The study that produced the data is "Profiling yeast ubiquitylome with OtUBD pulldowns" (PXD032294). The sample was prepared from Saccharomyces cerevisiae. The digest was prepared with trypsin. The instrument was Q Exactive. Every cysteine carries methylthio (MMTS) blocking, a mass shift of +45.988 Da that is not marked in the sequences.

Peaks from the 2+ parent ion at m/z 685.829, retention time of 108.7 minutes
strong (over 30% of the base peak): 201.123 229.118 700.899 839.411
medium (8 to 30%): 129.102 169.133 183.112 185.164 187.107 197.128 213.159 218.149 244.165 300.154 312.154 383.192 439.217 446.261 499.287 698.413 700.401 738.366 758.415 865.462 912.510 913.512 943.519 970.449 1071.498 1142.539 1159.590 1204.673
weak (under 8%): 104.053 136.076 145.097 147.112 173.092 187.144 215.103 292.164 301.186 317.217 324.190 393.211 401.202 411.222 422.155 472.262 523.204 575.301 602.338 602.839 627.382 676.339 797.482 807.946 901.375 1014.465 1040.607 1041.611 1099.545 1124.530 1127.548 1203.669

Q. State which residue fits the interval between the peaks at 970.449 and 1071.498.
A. The interval measures 101.049 and matches threonine (T), residue mass 101.048.

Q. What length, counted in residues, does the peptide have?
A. 12 residues long.

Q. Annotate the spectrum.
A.
147.11 → y(1) +K
218.15 → y(2) +A
317.22 → y(3) +V
446.26 → y(4) +E
575.30 → y(5) +E
738.37 → y(6) +Y
839.41 → y(7) +T
970.45 → y(8) +M
1071.50 → y(9) +T
1142.54 → y(10) +A
229.12 → b(2) +DL
300.15 → b(3) +A
401.20 → b(4) +T
129.10 → y(1)-H2O
1124.53 → y(10)-H2O
383.19 → b(4)-H2O
201.12 → a(2)
145.10 → AT-CO internal
173.09 → AT internal
422.16 → YEE internal
523.20 → TYEE internal
104.05 → Imm-M
136.08 → Imm-Y

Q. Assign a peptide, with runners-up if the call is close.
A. DLATMTYEEVAK - confident, 99%

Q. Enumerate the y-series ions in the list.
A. y1, y2, y3, y4, y5, y6, y7, y8, y9 and y10.